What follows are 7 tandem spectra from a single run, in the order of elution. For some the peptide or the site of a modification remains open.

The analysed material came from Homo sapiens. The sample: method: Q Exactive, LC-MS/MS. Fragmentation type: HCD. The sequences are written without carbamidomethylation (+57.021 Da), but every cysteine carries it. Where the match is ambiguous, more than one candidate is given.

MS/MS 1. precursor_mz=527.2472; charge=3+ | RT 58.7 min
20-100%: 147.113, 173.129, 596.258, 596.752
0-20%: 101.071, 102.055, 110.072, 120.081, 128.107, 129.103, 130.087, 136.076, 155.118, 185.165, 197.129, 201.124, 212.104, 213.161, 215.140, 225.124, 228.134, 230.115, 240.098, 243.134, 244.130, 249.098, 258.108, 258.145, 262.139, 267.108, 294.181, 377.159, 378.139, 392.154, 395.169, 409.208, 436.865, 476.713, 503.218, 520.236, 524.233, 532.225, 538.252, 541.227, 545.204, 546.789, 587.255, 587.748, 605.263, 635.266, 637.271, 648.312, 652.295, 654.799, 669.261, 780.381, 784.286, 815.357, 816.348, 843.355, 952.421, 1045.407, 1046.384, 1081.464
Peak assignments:
- 147.113: y1
- 262.139: y2
- 409.208: y3
- 524.233: y4
- 652.295: y5
- 815.357: y6
- 952.421: y7
- 476.713: y7^2
- 1081.464: y8
- 541.227: y8^2
- 605.263: y9^2
- 654.799: y10^2
- 436.865: y10^3
- 129.103: y1-H2O
- 130.087: y1-NH3
- 244.130: y2-H2O
- 635.266: y5-NH3
- 532.225: y8-H2O^2
- 596.258: y9-H2O^2
- 596.752: y9-NH3^2
- 173.129: internal-TV-CO
- 201.124: internal-TV
- 228.134: internal-VQ
- 230.115: internal-QE-CO
- 240.098: internal-QE-H2O
- 249.098: internal-EH-H2O
- 258.108: internal-QE
- 267.108: internal-EH
- 377.159: internal-QEH-H2O
- 395.169: internal-QEH
- 101.071: immonium Q
- 102.055: immonium E
- 110.072: immonium H
- 120.081: immonium F
- 136.076: immonium Y
Interpretation: [Acetyl]-KTVQEHYQDFDK
Chance of being right: 0.80
Next best: K[Acetyl]TVQEHYQDFDK (0.10)
The site of the modification is ambiguous.

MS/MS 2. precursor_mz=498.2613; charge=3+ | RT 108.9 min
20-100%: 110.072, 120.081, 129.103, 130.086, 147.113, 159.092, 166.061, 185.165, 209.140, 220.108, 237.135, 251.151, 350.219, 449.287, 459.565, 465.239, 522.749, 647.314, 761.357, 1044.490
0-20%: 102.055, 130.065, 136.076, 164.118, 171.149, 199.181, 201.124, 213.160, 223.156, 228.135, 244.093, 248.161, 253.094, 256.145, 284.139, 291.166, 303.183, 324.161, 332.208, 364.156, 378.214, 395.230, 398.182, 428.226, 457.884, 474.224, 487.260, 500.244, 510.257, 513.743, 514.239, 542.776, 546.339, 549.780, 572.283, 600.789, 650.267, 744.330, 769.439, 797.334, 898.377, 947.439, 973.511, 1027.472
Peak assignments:
- 147.113: y1
- 248.161: y2
- 395.230: y3
- 510.257: y4
- 647.314: y5
- 324.161: y5^2
- 761.357: y6
- 947.439: y7
- 474.224: y7^2
- 1044.490: y8
- 522.749: y8^2
- 572.283: y9^2
- 465.239: y11^3
- 237.135: b2
- 350.219: b3
- 449.287: b4
- 546.339: b5
- 549.780: b9^2
- 129.103: y1-H2O
- 130.086: y1-NH3
- 744.330: y6-NH3
- 1027.472: y8-NH3
- 513.743: y8-H2O^2
- 514.239: y8-NH3^2
- 332.208: b3-H2O
- 209.140: a2
- 185.165: internal-LV-CO
- 213.160: internal-LV
- 223.156: internal-HL-CO
- 251.151: internal-HL
- 253.094: internal-HD
- 256.145: internal-PW-CO
- 284.139: internal-PW
- 398.182: internal-PWN
- 650.267: internal-PWNHD
- 797.334: internal-PWNHDF
- 110.072: immonium H
- 120.081: immonium F
- 159.092: immonium W
Interpretation: VHLVPWNHDFTK
Chance of being right: 0.99
PTMs: none
Theoretical neutral mass: 1491.7623 Da
Residues whose order the peaks leave open: none

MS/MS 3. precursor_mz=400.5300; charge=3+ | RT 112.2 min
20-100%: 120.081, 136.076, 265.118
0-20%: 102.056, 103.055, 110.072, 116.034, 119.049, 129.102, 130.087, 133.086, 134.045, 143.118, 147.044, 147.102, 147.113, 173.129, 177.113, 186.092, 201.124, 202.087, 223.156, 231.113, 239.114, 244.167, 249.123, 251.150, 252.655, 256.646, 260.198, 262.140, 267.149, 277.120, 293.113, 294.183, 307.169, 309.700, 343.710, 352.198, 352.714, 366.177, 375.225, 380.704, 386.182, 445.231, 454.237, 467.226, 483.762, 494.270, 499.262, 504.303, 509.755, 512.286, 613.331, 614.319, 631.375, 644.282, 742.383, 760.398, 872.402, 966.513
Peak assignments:
- 147.113: y1
- 262.140: y2
- 375.225: y3
- 512.286: y4
- 256.646: y4^2
- 613.331: y5
- 307.169: y5^2
- 760.398: y6
- 380.704: y6^2
- 454.237: y7^2
- 293.113: b2
- 129.102: y1-H2O
- 130.087: y1-NH3
- 494.270: y4-H2O
- 742.383: y6-H2O
- 445.231: y7-H2O^2
- 509.755: y8-H2O^2
- 265.118: a2
- 223.156: internal-HL-CO
- 231.113: internal-FT-H2O
- 239.114: internal-TH
- 249.123: internal-FT
- 251.150: internal-HL
- 277.120: internal-EF
- 352.198: internal-THL
- 366.177: internal-HLD
- 386.182: internal-FTH
- 467.226: internal-THLD
- 102.056: immonium E
- 110.072: immonium H
- 120.081: immonium F
- 136.076: immonium Y
Interpretation: YEFFTHLDK
Chance of being right: 0.99
PTMs: none
Theoretical neutral mass: 1198.5659 Da
Residues whose order the peaks leave open: Y1-E2

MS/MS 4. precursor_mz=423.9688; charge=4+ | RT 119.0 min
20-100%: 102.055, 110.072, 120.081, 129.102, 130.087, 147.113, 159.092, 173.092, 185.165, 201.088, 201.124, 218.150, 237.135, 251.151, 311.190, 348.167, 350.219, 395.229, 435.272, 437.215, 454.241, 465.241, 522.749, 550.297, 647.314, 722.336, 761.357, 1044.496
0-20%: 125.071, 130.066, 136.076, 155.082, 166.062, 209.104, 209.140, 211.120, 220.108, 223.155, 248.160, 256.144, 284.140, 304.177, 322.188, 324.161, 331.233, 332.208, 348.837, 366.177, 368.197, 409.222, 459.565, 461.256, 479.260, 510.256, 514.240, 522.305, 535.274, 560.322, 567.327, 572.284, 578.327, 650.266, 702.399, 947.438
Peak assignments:
- 147.113: y1
- 248.160: y2
- 395.229: y3
- 510.256: y4
- 647.314: y5
- 324.161: y5^2
- 761.357: y6
- 947.438: y7
- 1044.496: y8
- 522.749: y8^2
- 348.837: y8^3
- 572.284: y9^2
- 465.241: y11^3
- 201.088: b2
- 437.215: b4
- 550.297: b5
- 129.102: y1-H2O
- 130.087: y1-NH3
- 514.240: y8-NH3^2
- 173.092: a2
- 409.222: a4
- 522.305: a5
- 209.140: internal-VH-CO
- 223.155: internal-HL-CO
- 237.135: internal-VH
- 251.151: internal-HL
- 256.144: internal-PW-CO
- 284.140: internal-PW
- 348.167: internal-EVH-H2O
- 350.219: internal-VHL
- 366.177: internal-EVH
- 479.260: internal-EVHL
- 650.266: internal-PWNHD
- 102.055: immonium E
- 110.072: immonium H
- 120.081: immonium F
- 159.092: immonium W
Interpretation: AEVHLVPWNHDFTK
Chance of being right: 0.99
PTMs: none
Theoretical neutral mass: 1691.8420 Da
Residues whose order the peaks leave open: A1-E2

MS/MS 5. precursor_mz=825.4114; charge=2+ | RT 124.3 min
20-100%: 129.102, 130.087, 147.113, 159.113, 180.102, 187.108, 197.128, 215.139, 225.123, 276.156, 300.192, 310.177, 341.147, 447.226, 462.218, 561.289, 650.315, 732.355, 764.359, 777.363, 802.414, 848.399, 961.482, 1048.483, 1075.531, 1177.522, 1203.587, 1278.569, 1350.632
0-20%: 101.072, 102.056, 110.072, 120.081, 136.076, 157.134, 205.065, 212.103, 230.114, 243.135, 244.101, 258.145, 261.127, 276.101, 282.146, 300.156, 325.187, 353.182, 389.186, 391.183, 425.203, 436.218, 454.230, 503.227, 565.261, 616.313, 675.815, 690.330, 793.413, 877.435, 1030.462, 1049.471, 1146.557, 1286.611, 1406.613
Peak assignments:
- 147.113: y1
- 276.156: y2
- 391.183: y3
- 462.218: y4
- 561.289: y5
- 690.330: y6
- 777.363: y7
- 848.399: y8
- 961.482: y9
- 1075.531: y10
- 1146.557: y11
- 1203.587: y12
- 1350.632: y13
- 675.815: y13^2
- 732.355: y14^2
- 187.108: b2
- 300.192: b3
- 447.226: b4
- 802.414: b8
- 129.102: y1-H2O
- 130.087: y1-NH3
- 258.145: y2-H2O
- 159.113: a2
- 793.413: precursor-CH4SO^2
- 205.065: internal-M[Oxidation]G
- 261.127: internal-LM[Oxidation]
- 276.101: internal-M[Oxidation]GA
- 282.146: internal-EVA-H2O
- 300.156: internal-EVA
- 389.186: internal-LM[Oxidation]GA
- 102.056: immonium E
Interpretation: SVLM[Oxidation]GANIASEVADEK
Chance of being right: 0.99
PTMs: oxidation on M4
Theoretical neutral mass: 1648.7978 Da
Residues whose order the peaks leave open: S1-V2

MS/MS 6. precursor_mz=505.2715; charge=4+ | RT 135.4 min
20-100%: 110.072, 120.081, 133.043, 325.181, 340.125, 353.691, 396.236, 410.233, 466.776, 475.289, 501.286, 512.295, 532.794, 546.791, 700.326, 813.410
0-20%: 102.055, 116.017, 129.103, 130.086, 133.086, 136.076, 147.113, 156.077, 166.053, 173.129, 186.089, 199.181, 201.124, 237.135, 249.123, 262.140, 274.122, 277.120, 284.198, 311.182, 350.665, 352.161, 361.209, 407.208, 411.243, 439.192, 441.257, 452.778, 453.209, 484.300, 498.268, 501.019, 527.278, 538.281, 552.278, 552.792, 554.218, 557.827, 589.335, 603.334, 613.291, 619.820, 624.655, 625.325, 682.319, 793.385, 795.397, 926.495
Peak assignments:
- 147.113: y1
- 262.140: y2
- 361.209: y3
- 498.268: y4
- 613.291: y5
- 700.326: y6
- 350.665: y6^2
- 813.410: y7
- 407.208: y7^2
- 926.495: y8
- 441.257: b5
- 512.295: b6
- 325.181: b7^2
- 353.691: b8^2
- 410.233: b9^2
- 466.776: b10^2
- 546.791: b11^2
- 603.334: b12^2
- 624.655: b18^3
- 129.103: y1-H2O
- 130.086: y1-NH3
- 682.319: y6-H2O
- 795.397: y7-H2O
- 538.281: b11-NH3^2
- 484.300: a6
- 501.019: precursor-NH3^4
- 173.129: internal-LS-CO
- 201.124: internal-LS
- 237.135: internal-HV
- 274.122: internal-LC
- 284.198: internal-GLL
- 340.125: internal-SDH
- 352.161: internal-DHV
- 439.192: internal-SDHV
- 453.209: internal-LSDH
- 110.072: immonium H
- 133.043: immonium C(cam)
Interpretation: RGVAGAHGLLCLLSDHVDK
Chance of being right: 0.99
PTMs: only the fixed ones
Theoretical neutral mass: 2017.0527 Da
Residues whose order the peaks leave open: R1-G5

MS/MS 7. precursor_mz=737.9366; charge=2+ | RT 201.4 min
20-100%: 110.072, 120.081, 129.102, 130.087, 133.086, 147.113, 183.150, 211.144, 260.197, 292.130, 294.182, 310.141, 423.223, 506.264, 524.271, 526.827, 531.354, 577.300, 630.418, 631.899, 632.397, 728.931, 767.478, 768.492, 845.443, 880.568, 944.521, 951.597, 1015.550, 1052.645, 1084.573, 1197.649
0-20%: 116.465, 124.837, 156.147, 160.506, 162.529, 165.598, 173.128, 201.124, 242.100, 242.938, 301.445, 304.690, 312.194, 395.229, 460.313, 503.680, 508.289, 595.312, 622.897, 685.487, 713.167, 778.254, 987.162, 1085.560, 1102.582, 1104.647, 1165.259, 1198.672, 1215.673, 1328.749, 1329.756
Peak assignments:
- 147.113: y1
- 260.197: y2
- 460.313: y4
- 531.354: y5
- 630.418: y6
- 767.478: y7
- 880.568: y8
- 951.597: y9
- 1052.645: y10
- 526.827: y10^2
- 631.899: y12^2
- 310.141: b3
- 423.223: b4
- 524.271: b5
- 595.312: b6
- 845.443: b8
- 944.521: b9
- 1015.550: b10
- 508.289: b10^2
- 1102.582: b11
- 1215.673: b12
- 1328.749: b13
- 129.102: y1-H2O
- 130.087: y1-NH3
- 622.897: y12-H2O^2
- 292.130: b3-H2O
- 506.264: b5-H2O
- 577.300: b6-H2O
- 1084.573: b11-H2O
- 1085.560: b11-NH3
- 1197.649: b12-H2O
- 395.229: a4
- 728.931: precursor-H2O^2
- 173.128: internal-SL-CO
- 183.150: internal-PL-CO
- 201.124: internal-SL
- 211.144: internal-PL
- 294.182: internal-TPL-H2O
- 312.194: internal-TPL
- 110.072: immonium H
- 632.397: y12^2 isotope
- 1329.756: b13 isotope
Interpretation: [Gln->pyro-Glu]-QTPLTALHVASLIK
Chance of being right: 0.99
PTMs: cyclisation to pyroglutamate on the N-terminus
Theoretical neutral mass: 1473.8555 Da
Residues whose order the peaks leave open: Q1-T2